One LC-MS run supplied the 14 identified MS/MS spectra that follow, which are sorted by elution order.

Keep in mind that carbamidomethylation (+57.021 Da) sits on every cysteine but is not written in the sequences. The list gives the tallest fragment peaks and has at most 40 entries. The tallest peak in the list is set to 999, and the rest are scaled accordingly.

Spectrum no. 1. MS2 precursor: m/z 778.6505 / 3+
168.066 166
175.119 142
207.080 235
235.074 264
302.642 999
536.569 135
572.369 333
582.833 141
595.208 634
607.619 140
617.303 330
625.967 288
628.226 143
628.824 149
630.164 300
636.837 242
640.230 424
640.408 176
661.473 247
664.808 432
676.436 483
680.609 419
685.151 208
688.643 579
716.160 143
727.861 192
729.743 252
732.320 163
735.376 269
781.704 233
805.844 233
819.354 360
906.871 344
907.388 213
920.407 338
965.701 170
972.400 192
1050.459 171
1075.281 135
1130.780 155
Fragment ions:
- y1, 175.12
- a2, 207.08
- b2, 235.07
- y5, 617.30
- y6, 732.32
- y15++, 805.84
- y7, 819.35
- y17++, 906.87
- y8, 920.41
Ranked matches:
#1 M[+15.9949]SGTESDSSDSADKTSDEAQNR (90%)

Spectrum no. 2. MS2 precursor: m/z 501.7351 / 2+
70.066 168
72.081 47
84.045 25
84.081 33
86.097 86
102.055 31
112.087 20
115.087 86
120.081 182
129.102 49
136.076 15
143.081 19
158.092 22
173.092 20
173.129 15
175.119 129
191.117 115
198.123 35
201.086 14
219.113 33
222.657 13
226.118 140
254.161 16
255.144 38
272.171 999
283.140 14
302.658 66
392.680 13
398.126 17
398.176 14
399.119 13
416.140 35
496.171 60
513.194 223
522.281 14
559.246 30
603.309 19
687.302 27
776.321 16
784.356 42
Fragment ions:
- imm(P), 70.07
- imm(Q-NH3), 84.05
- imm(R-NH3), 112.09
- imm(F), 120.08
- y1-NH3, 158.09
- y1, 175.12
- a2, 191.12
- internal-PQ-CO, 198.12
- b2, 219.11
- internal-PQ, 226.12
- y2-H2O, 254.16
- y2-NH3, 255.14
- y2, 272.17
- internal-PQG, 283.14
- y7++, 392.68
- internal-QGDD, 416.14
- internal-PQGDD, 513.19
- y5, 559.25
- y6, 687.30
- y7, 784.36
Ranked matches:
#1 FAPQGDDPR (99%)

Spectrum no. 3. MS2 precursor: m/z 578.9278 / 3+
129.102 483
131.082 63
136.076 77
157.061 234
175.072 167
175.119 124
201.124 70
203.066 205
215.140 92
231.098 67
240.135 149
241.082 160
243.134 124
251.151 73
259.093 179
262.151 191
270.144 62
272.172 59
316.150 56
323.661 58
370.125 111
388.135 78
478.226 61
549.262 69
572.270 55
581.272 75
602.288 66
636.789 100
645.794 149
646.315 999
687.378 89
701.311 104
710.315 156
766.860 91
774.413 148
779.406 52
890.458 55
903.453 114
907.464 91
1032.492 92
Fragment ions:
- a2, 175.07
- y1, 175.12
- b2, 203.07
- internal-LE-CO, 215.14
- internal-EE-CO, 231.10
- internal-EE-H2O, 241.08
- internal-LE, 243.13
- internal-EE, 259.09
- y2, 262.15
- b3, 316.15
- y6++, 323.66
- internal-EEE-H2O, 370.13
- internal-EEE, 388.14
- y4, 478.23
- y5, 549.26
- y10-H2O++, 572.27
- y10++, 581.27
- y11-H2O++, 636.79
- y11++, 645.79
- y6, 646.32
- y12-H2O++, 701.31
- y12++, 710.32
- y13++, 766.86
- y7, 774.41
- y8, 903.45
- y9, 1032.49
Ranked matches:
#1 SDLEEEEEKPASESR (99%)

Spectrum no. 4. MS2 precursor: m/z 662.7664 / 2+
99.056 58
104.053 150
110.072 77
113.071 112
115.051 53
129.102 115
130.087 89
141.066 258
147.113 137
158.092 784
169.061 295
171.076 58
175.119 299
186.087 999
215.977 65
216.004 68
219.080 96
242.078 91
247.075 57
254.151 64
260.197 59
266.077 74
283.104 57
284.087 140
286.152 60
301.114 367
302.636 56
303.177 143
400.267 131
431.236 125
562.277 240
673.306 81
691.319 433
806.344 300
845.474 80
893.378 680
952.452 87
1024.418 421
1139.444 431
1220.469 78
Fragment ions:
- imm(M), 104.05
- a2, 158.09
- b2-NH3, 169.06
- y1, 175.12
- b2, 186.09
- internal-MS, 219.08
- internal-DM, 247.08
- b3-H2O, 283.10
- b3-NH3, 284.09
- y2-NH3, 286.15
- b3, 301.11
- y2, 303.18
- y3, 431.24
- y4, 562.28
- y5-H2O, 673.31
- y5, 691.32
- y6, 806.34
- y7, 893.38
- y8, 1024.42
- y9, 1139.44
Ranked matches:
#1 NADMSDEMQQR (99%)

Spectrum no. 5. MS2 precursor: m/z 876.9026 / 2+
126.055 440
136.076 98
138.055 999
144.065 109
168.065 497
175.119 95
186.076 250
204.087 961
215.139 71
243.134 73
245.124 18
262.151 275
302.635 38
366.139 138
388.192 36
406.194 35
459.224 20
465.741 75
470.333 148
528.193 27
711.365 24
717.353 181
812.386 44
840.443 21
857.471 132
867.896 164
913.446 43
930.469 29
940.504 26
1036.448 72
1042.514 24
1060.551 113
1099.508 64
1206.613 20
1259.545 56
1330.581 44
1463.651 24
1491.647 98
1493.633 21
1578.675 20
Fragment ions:
- imm(Y), 136.08
- y1, 175.12
- a2, 215.14
- b2, 243.13
- y2-NH3, 245.12
- y2, 262.15
- b3-H2O, 388.19
- b3, 406.19
- b4-H2O, 459.22
- y9++, 465.74
- y7, 717.35
- y15++, 812.39
- p-H2O++, 867.90
- y9-NH3, 913.45
- y9, 930.47
- b9, 1036.45
- y11-NH3, 1099.51
- y12-NH3, 1259.55
- y13-NH3, 1330.58
- a14, 1463.65
- b14, 1491.65
- y14-NH3, 1493.63
- b15, 1578.68
Ranked matches:
#1 ELYACGEGRPGTAESR (90%)

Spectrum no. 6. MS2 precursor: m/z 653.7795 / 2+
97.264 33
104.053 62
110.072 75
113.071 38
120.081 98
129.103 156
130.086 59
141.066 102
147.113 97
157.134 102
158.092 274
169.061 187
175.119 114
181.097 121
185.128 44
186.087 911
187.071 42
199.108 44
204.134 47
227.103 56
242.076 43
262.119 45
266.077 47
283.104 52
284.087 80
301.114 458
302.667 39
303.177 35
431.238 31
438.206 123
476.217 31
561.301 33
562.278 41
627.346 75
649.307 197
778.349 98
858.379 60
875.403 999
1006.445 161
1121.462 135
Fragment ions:
- imm(M), 104.05
- a2, 158.09
- b2-NH3, 169.06
- y1, 175.12
- b2, 186.09
- internal-AD, 187.07
- internal-PE-CO, 199.11
- internal-PE, 227.10
- b3-H2O, 283.10
- b3-NH3, 284.09
- b3, 301.11
- y2, 303.18
- y3, 431.24
- y7++, 438.21
- y4, 562.28
- y5, 649.31
- y6, 778.35
- y7-NH3, 858.38
- y7, 875.40
- y8, 1006.45
- y9, 1121.46
Ranked matches:
#1 NADMPESMQQR (99%)

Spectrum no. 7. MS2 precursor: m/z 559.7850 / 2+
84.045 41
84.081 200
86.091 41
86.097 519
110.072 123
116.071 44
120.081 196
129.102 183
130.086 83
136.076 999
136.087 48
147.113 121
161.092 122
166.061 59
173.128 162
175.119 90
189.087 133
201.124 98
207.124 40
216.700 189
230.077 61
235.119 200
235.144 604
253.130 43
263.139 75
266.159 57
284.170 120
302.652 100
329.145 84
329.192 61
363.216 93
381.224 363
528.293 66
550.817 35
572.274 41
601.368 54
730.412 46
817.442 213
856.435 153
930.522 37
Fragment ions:
- imm(K-NH3), 84.08
- imm(H), 110.07
- imm(F), 120.08
- y1-H2O, 129.10
- y1-NH3, 130.09
- imm(Y), 136.08
- y1, 147.11
- internal-PH-CO, 207.12
- internal-DN, 230.08
- internal-PH, 235.12
- a2, 235.14
- b2, 263.14
- y2-H2O, 266.16
- y2, 284.17
- internal-VDN, 329.15
- y3-H2O, 363.22
- y3, 381.22
- y4, 528.29
- y7, 856.44
Ranked matches:
#1 YVDNVFPHK (99%)

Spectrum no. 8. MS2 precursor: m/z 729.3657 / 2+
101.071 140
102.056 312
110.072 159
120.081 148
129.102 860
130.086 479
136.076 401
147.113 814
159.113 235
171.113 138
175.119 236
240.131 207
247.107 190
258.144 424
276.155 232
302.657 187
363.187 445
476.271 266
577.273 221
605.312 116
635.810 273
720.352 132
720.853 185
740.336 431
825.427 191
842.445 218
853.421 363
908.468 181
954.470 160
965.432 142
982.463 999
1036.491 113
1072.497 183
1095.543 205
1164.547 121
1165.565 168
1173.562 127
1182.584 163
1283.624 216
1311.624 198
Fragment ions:
- imm(Q), 101.07
- imm(E), 102.06
- y1-H2O, 129.10
- y1-NH3, 130.09
- imm(Y), 136.08
- y1, 147.11
- y2-H2O, 258.14
- y2, 276.16
- y3, 363.19
- y4, 476.27
- b4, 577.27
- y5, 605.31
- p-NH3++, 720.85
- b5, 740.34
- a6, 825.43
- b6, 853.42
- a7, 954.47
- b7-NH3, 965.43
- b7, 982.46
- b8, 1095.54
- b9, 1182.58
- y10-H2O, 1283.62
- b10, 1311.62
Ranked matches:
#1 RYEQYIELSEK (99%)

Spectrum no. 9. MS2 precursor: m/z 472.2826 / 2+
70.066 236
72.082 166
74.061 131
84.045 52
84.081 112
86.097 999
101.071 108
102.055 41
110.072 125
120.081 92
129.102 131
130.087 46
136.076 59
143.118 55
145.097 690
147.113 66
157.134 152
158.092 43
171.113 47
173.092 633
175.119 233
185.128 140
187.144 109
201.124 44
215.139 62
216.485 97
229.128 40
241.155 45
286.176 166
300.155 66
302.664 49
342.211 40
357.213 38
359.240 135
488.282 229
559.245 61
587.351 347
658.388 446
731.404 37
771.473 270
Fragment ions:
- imm(V), 72.08
- a1, 74.06
- imm(E-H2O), 84.05
- imm(L/I), 86.10
- imm(E), 102.06
- internal-AV-CO, 143.12
- a2, 145.10
- internal-AL-CO, 157.13
- y1-NH3, 158.09
- internal-AV, 171.11
- b2, 173.09
- y1, 175.12
- internal-AL, 185.13
- y2-NH3, 229.13
- b3, 286.18
- internal-AVE, 300.16
- y3-NH3, 342.21
- b4, 357.21
- y3, 359.24
- y4, 488.28
- y5, 587.35
- y6, 658.39
- y7, 771.47
Ranked matches:
#1 TALAVEIAR (99%)

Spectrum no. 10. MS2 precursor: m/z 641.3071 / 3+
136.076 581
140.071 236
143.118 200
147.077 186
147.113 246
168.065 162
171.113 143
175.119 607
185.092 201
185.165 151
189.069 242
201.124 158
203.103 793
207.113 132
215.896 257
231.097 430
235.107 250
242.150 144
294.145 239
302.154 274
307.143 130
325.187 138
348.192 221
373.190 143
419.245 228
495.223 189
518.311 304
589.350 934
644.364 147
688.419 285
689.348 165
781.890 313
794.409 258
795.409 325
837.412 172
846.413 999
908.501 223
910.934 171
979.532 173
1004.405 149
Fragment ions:
- internal-VA-CO, 143.12
- internal-VA, 171.11
- y1, 175.12
- internal-LS, 201.12
- a2, 203.10
- b2, 231.10
- y3, 419.25
- y4, 518.31
- y5, 589.35
- y11++, 644.36
- y6, 688.42
- y13++, 781.89
- y14-H2O++, 837.41
- y14++, 846.41
- y15++, 910.93
Ranked matches:
#1 TEECDRLSNEVAVLMR (99%)

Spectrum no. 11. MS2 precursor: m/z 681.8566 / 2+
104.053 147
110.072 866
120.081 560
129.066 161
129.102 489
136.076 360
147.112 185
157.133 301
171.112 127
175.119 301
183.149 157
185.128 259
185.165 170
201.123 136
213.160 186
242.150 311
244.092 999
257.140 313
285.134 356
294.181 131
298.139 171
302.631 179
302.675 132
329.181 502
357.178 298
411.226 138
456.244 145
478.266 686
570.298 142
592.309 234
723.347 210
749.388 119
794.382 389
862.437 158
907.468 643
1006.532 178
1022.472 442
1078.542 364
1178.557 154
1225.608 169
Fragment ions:
- imm(M), 104.05
- imm(F), 120.08
- b2, 129.07
- y1-H2O, 129.10
- y1, 147.11
- internal-LA-CO, 157.13
- internal-LA, 185.13
- internal-LV-CO, 185.17
- internal-LV, 213.16
- b3, 244.09
- y2, 294.18
- a4, 329.18
- b4, 357.18
- b5, 456.24
- y4, 478.27
- y5, 592.31
- y6, 723.35
- y7, 794.38
- y8, 907.47
- y9, 1006.53
Ranked matches:
#1 AGDLVLAMNPSFK (99%)

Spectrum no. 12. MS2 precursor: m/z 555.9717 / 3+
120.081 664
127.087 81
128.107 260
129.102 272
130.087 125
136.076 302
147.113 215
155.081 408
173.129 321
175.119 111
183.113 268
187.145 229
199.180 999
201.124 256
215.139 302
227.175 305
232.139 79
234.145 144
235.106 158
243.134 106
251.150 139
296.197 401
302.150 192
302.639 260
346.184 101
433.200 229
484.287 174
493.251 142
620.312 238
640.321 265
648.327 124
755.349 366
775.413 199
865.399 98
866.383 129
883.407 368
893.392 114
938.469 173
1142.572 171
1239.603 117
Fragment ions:
- imm(F), 120.08
- y1-H2O, 129.10
- y1-NH3, 130.09
- imm(Y), 136.08
- y1, 147.11
- a2, 173.13
- b2-H2O, 183.11
- b2, 201.12
- y2, 234.15
- b3-H2O, 296.20
- internal-PGF, 302.15
- y4, 484.29
- y10++, 620.31
- y6, 775.41
- y7, 938.47
- y9, 1142.57
- y10, 1239.60
Ranked matches:
#1 VTLIPGFYYQHLSK (99%)

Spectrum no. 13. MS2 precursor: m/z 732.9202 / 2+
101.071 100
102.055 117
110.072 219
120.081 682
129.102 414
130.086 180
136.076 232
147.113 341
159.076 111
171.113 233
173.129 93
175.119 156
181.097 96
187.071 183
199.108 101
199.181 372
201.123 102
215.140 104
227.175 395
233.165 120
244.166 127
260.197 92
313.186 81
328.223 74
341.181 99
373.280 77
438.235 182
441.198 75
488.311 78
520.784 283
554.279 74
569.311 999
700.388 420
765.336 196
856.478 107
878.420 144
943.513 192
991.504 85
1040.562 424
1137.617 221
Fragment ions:
- y1-H2O, 129.10
- y1-NH3, 130.09
- y1, 147.11
- internal-TP-CO, 171.11
- internal-TP-H2O, 181.10
- internal-TP, 199.11
- a2, 199.18
- internal-LT, 215.14
- b2, 227.18
- y2, 260.20
- b3, 328.22
- internal-PSGV, 341.18
- y3, 373.28
- internal-PPSGV, 438.24
- internal-PDDL, 441.20
- y4, 488.31
- y10++, 520.78
- internal-PDDLI, 554.28
- y11++, 569.31
- y6, 700.39
- y8, 856.48
- y9, 943.51
- y10, 1040.56
- y11, 1137.62
Ranked matches:
#1 LLTPPSGVPDDLIK (99%)

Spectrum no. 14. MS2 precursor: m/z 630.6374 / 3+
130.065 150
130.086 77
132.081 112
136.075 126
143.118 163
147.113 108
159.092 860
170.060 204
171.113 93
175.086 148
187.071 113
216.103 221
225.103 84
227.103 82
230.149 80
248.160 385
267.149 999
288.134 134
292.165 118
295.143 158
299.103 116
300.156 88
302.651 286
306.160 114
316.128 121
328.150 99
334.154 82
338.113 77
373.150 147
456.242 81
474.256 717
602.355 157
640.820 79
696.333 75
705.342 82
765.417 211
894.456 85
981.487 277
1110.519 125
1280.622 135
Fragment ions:
- y1-NH3, 130.09
- imm(Y), 136.08
- internal-GL-CO, 143.12
- y1, 147.11
- imm(W), 159.09
- internal-GL, 171.11
- internal-EG, 187.07
- internal-PE, 227.10
- y2-H2O, 230.15
- y2, 248.16
- a2, 267.15
- internal-WE-CO, 288.13
- internal-YK, 292.17
- b2, 295.14
- internal-EGL, 300.16
- internal-FW-CO, 306.16
- internal-WE, 316.13
- internal-PET, 328.15
- internal-FW, 334.15
- internal-WEG, 373.15
- y4-H2O, 456.24
- y4, 474.26
- y5, 602.36
- y11++, 640.82
- y12-H2O++, 696.33
- y12++, 705.34
- y6, 765.42
- y7, 894.46
- y8, 981.49
Ranked matches:
#1 FFWEGLESEYKPETK (99%)

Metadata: The sample was sourced from Echinococcus multilocularis. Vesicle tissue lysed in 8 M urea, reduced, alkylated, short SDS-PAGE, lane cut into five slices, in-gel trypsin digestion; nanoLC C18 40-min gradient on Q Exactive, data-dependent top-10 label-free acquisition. Sample details: material: metacestode vesicle tissue; method: nanoLC C18, Q Exactive, data-dependent label-free. Protein cleavage by trypsin. The fragmentation method was HCD.